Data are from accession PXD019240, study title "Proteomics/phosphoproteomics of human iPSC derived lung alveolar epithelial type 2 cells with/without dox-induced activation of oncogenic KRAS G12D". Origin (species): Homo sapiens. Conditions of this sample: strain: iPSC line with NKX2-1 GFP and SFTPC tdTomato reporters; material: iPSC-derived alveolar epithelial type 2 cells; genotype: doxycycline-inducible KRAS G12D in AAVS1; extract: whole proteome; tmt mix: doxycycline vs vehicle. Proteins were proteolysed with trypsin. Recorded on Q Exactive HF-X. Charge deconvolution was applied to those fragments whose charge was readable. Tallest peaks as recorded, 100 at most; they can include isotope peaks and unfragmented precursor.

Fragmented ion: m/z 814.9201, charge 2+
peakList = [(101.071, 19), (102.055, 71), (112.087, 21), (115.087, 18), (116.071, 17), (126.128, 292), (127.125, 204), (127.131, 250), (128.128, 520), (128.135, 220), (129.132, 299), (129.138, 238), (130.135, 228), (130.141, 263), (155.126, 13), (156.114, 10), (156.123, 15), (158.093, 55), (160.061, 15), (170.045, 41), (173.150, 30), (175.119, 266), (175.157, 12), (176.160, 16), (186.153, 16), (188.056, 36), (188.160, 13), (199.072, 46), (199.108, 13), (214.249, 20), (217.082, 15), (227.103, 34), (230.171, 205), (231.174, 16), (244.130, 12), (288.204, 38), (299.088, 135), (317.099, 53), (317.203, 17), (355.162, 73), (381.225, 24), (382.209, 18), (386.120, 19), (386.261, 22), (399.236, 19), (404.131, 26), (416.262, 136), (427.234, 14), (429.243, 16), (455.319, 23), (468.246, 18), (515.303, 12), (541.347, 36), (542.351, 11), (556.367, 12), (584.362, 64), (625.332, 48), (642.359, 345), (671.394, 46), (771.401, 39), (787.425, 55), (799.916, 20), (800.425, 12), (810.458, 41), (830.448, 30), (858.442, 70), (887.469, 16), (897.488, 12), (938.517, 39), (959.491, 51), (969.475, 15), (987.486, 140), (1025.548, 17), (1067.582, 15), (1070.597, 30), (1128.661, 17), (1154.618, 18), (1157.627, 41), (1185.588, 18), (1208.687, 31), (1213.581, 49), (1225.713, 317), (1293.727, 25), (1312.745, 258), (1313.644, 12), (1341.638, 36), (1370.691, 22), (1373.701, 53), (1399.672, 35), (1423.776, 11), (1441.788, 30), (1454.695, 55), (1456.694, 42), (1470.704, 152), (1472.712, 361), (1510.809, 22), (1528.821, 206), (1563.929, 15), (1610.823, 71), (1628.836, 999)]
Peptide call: [+229.1629]-SESPK[+100.0160]EPEQLR, very likely
Formula: C66[13C]4H114N17[15N]O26 | Calculated monoisotopic mass: 1627.8256 Da | Precursor error: +0.0 ppm | Explained intensity: 64% | Neutral mass: 1627.826 Da
Labelled peaks:
101.071: Imm-Q
102.055: Imm-E
112.087: Imm-R-NH3
126.128: reporter
127.125: reporter
127.131: reporter
128.128: reporter
128.135: reporter
129.132: reporter
129.138: reporter
130.135: reporter
130.141: reporter
158.093: y1-NH3
175.119: y1
230.171: tag ion
231.174: tag ion M+1
288.204: y2
317.203: b1
355.162: int PEQ
399.236: y3-NH3
416.262: y3
468.246: int PEQL
625.332: y5-NH3
642.359: y5
771.401: y6
830.448: a5
858.442: b5
959.491: a6
969.475: b6-H2O
987.486: b6
1185.588: a8
1213.581: b8
1313.644: a9
1341.638: b9
1628.836: precursor